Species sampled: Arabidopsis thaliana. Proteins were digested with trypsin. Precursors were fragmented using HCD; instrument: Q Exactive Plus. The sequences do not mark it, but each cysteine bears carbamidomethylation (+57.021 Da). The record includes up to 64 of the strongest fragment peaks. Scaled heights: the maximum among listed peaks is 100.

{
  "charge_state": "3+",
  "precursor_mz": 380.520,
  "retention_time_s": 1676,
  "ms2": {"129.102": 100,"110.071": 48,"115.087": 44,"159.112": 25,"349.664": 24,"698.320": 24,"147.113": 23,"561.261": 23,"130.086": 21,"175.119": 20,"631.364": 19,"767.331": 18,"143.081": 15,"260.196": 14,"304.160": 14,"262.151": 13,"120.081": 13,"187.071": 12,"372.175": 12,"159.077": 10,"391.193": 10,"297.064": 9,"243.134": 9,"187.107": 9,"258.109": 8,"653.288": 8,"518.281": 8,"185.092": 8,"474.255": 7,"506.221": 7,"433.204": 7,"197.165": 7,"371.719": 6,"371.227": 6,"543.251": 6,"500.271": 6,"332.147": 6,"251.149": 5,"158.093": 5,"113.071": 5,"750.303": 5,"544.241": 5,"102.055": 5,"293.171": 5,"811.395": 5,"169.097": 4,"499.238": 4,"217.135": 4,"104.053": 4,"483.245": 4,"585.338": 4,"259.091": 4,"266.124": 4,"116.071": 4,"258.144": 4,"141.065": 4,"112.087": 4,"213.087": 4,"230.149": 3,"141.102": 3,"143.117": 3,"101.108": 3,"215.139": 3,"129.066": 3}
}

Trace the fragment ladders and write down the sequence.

Precursor (3+) at m/z 380.520: neutral mass 1138.538 Da.

From a start of water plus a proton (19.018), the y ions read from the C-terminal end:
y1 175.119: +156.101 = R
y2 304.160: +129.041 = E
y3 433.204: +129.044 = E
y4 561.261: +128.057 = Q
y5 698.320: +137.059 = H
Subtract the last y ion from the whole peptide (MH+): 441.23 = unidentified residues

b ions: N-terminus first, starting mass one proton (1.007):
b2 143.081: +142.074 = perhaps A + A
b3 258.109: +115.028 = D

b 258.109 plus y 698.320 differs from the neutral mass plus two protons by 184.12 = a gap that may be A + L/I (this step gives no order)

From these steps alone: (142.074 Da)D(184.12 Da)HQEER.

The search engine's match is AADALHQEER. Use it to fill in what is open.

Gap 142.074 -> AA (142.074)
Gap 184.12 -> AL (184.121)
The whole peptide comes to 1138.537 Da, against 1138.538 measured.

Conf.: 99%
Ions assigned: 175.119 (y1); 304.160 (y2); 433.204 (y3); 561.261 (y4); 698.320 (y5); 349.664 (y5++); 499.238 (y8++); 143.081 (b2); 258.109 (b3); 158.093 (y1-NH3); 543.251 (y4-H2O); 544.241 (y4-NH3); 115.087 (a2); 102.055 (imm E); 110.071 (imm H); 112.087 (imm R-NH3)